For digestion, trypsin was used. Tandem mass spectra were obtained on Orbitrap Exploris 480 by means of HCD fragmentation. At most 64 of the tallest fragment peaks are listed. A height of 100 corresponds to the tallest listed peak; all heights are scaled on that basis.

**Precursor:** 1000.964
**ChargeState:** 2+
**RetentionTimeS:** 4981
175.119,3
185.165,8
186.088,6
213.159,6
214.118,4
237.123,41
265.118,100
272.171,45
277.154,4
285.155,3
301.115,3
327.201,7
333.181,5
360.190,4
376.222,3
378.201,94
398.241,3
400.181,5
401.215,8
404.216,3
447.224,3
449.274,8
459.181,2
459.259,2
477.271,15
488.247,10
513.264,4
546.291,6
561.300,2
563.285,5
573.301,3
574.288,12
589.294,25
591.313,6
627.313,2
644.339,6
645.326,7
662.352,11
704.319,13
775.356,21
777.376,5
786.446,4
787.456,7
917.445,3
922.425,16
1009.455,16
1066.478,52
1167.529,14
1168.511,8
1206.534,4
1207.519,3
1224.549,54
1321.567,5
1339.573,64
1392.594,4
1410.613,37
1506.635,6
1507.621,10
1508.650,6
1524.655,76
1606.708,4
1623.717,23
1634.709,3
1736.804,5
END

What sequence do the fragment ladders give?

Neutral mass 1999.913 Da (precursor m/z 1000.964, 2+).

y ladder, starting at 19.018 for water plus a proton, read from the C-terminus:
y1 175.119: +156.101 = R
y2 272.171: +97.052 = P
y3 401.215: +129.044 = E
y4 488.247: +87.032 = S
y5 589.294: +101.047 = T
y6 704.319: +115.025 = D
y7 775.356: +71.037 = A
y8 922.425: +147.069 = F
y9 1009.455: +87.030 = S
y10 1066.478: +57.023 = G
y11 1167.529: +101.051 = T
y12 1224.549: +57.020 = G
y13 1339.573: +115.024 = D
y14 1410.613: +71.040 = A
y15 1524.655: +114.042 = N
y16 1623.717: +99.062 = V
y17 1736.804: +113.087 = L/I
From: last y ion; to: whole peptide (MH+); difference: 264.12 = tentatively T + Y, order unknown

Series: b; read from: N-terminus; start: a proton (1.007):
b2 265.118: +264.111 = tentatively T + Y, order unknown
b3 378.201: +113.083 = L/I
b4 477.271: +99.070 = V
b5 591.313: +114.042 = N
b6 662.352: +71.039 = A
b7 777.376: +115.024 = D

That gives [264.111]LVNADGTGSFADTSEPR; these steps do not settle the rest. I and L are not distinguished.

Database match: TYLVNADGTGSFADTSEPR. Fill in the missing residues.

TY accounts for the 264.111 gap (calc. 264.111).
Its calculated mass is 1999.912 Da, and the precursor gives 1999.913.

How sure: 99%
Assignments:
y1+: 175.12
int. LV-CO: 185.17
int. NA: 186.09
int. LV: 213.16
int. VN: 214.12
a2+: 237.12
b2+: 265.12
y2+: 272.17
int. YL: 277.15
int. VNA: 285.16
int. NAD: 301.12
int. LVN: 327.20
b3-H2O+: 360.19
int. YLV: 376.22
b3+: 378.20
int. LVNA: 398.24
int. VNAD: 400.18
y3+: 401.22
a4+: 449.27
b4-H2O+: 459.26
b4+: 477.27
y4+: 488.25
b5-H2O+: 573.30
b5-NH3+: 574.29
y5+: 589.29
b5+: 591.31
b6-H2O+: 644.34
b6-NH3+: 645.33
b6+: 662.35
y6+: 704.32
y7+: 775.36
b7+: 777.38
y8+: 922.43
y9+: 1009.46
y10+: 1066.48
y11+: 1167.53
y12-H2O+: 1206.53
y12-NH3+: 1207.52
y12+: 1224.55
y13-H2O+: 1321.57
y13+: 1339.57
y14-H2O+: 1392.59
y14+: 1410.61
y15-H2O+: 1506.64
y15-NH3+: 1507.62
y15+: 1524.66
y16-NH3+: 1606.71
y16+: 1623.72
y17+: 1736.80